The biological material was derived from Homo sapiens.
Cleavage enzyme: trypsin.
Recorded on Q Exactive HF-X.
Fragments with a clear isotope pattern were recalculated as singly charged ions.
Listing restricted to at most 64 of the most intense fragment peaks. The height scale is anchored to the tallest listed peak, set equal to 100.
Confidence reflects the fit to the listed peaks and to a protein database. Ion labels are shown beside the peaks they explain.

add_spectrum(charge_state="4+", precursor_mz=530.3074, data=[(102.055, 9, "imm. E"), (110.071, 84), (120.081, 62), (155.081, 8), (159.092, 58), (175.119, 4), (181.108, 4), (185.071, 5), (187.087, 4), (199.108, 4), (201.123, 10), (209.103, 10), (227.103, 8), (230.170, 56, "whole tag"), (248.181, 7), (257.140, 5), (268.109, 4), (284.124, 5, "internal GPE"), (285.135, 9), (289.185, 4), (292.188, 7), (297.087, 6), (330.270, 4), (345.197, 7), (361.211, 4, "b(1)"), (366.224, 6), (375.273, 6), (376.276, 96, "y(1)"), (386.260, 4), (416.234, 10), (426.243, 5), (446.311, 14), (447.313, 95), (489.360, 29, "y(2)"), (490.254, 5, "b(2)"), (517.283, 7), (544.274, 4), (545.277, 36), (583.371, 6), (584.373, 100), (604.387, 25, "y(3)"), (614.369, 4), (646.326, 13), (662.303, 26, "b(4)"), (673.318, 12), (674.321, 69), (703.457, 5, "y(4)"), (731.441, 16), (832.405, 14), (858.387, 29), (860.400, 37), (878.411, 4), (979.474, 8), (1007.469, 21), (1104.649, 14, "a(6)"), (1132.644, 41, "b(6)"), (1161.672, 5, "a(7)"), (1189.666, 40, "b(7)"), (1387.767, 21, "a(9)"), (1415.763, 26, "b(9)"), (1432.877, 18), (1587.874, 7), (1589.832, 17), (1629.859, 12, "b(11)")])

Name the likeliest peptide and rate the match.
[TMT6plex]-MEGDLK[TMT6plex]GPEVDIK[TMT6plex]
Estimated probability: 99%

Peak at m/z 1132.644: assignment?
m/z 1132.644 is identified as b(6), representing the first 6 residues (MEGDLK), charge 1+.

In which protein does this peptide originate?
Neuroblast differentiation-associated protein AHNAK (AHNAK, Q09666), residues 3770 to 3782.

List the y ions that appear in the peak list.
y1, y2, y3 and y4.